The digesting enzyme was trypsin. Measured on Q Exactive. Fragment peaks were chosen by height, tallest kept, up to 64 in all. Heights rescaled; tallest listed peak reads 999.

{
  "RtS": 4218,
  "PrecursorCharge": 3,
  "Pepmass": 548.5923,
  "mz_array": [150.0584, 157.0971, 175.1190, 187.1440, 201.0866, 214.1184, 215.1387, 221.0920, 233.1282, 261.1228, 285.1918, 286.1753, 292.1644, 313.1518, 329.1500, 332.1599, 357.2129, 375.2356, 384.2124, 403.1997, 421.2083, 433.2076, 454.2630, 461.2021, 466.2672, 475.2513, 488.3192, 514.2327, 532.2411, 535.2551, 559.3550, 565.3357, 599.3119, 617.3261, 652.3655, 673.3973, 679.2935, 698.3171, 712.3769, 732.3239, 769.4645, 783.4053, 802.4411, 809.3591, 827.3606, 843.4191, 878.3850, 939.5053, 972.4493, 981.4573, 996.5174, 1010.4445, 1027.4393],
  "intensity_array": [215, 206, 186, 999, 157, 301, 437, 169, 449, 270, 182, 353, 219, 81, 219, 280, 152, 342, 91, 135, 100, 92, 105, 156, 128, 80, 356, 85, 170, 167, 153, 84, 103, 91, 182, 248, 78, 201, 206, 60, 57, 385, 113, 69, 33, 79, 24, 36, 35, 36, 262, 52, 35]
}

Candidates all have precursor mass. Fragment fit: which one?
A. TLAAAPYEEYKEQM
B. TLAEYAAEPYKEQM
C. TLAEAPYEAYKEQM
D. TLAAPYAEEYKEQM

It's D: TLAAPYAEEYKEQM. Per candidate, the matched b and y ions number 7 for A, 5 for B, 5 for C and 10 for D.

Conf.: 0.99
Annotated peaks:
150.0584 y1
187.1440 a2
215.1387 b2
286.1753 b3
332.1599 internal APY
357.2129 b4
403.1997 internal AAPY
421.2083 internal EYK
454.2630 b5
461.2021 internal PYAE
535.2551 y4
599.3119 b6-H2O
617.3261 b6
698.3171 y5
827.3606 y6
1027.4393 y8